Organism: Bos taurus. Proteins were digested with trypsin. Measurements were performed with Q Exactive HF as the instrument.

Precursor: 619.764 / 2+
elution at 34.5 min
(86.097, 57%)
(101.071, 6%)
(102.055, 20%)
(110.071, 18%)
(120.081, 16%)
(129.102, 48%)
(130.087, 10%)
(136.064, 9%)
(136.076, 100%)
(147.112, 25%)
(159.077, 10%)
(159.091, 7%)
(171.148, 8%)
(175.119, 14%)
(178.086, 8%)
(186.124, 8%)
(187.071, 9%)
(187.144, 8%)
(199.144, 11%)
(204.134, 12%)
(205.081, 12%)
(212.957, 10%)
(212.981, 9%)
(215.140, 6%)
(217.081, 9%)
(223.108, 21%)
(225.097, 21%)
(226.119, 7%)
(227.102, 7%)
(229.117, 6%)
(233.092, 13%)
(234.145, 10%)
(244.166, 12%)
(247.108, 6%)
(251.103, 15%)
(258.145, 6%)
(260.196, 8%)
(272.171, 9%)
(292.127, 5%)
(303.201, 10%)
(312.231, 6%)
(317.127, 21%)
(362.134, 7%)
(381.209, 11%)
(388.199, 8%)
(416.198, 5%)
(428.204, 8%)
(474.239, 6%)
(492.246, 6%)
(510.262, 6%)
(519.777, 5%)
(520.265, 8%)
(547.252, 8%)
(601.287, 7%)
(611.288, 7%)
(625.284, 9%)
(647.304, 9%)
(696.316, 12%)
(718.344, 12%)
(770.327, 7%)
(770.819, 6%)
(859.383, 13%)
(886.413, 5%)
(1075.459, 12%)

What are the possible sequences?
YSEYADEFSK
Match probability: 0.99

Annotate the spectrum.
102.055	E immonium
120.081	F immonium
129.102	y1-H2O
130.087	y1-NH3
136.076	Y immonium
147.112	y1
223.108	a2
233.092	b2-H2O
234.145	y2
251.103	b2
362.134	b3-H2O
381.209	y3
492.246	y4-H2O
510.262	y4
625.284	y5
696.316	y6
859.383	y7
1075.459	y9